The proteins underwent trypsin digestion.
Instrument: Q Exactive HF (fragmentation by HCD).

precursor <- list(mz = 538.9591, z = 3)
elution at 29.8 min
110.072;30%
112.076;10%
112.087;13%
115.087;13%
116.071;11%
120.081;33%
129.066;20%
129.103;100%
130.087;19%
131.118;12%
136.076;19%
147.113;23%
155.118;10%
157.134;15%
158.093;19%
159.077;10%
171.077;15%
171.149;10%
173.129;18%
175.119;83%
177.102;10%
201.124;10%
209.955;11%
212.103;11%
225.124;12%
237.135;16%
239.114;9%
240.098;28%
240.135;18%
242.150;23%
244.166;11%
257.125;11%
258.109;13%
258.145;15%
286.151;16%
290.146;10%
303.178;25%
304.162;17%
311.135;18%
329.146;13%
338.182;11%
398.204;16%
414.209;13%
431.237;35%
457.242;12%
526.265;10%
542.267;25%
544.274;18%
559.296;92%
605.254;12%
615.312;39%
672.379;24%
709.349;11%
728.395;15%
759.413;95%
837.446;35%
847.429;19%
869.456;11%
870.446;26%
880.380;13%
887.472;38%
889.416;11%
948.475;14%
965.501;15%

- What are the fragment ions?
  175.119 -> y1+, 303.178 -> y2+, 431.237 -> y3+, 559.296 -> y4+, 672.379 -> y5+, 759.413 -> y6+, 887.472 -> y7+, 159.077 -> b2+, 544.274 -> b5+, 615.312 -> b6+, 728.395 -> b7+, 158.093 -> y1-NH3+, 286.151 -> y2-NH3+, 414.209 -> y3-NH3+, 542.267 -> y4-NH3+, 869.456 -> y7-H2O+, 870.446 -> y7-NH3+, 398.204 -> b4-H2O+, 526.265 -> b5-H2O+, 173.129 -> internal SL-CO, 201.124 -> internal SL, 240.098 -> internal EQ-H2O, 240.135 -> internal KE-H2O, 242.150 -> internal LQ, 257.125 -> internal QQ, 258.109 -> internal EQ, 258.145 -> internal KE, 311.135 -> internal EQA-H2O, 329.146 -> internal EQA, 457.242 -> internal KEQA, 112.087 -> imm R-NH3

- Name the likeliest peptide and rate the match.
  * ASKEQALQSLQQQR 99%

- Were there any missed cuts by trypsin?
  The chain stayed uncut after K3, which makes 1.

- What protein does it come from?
  Early endosome antigen 1 (Eea1, Q8BL66), residues 744 to 757.

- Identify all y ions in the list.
  y1, y2, y3, y4, y5, y6 and y7.

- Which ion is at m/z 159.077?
  The peak at m/z 159.077 belongs to b2+, i.e. the first 2 residues (AS), charge 1+.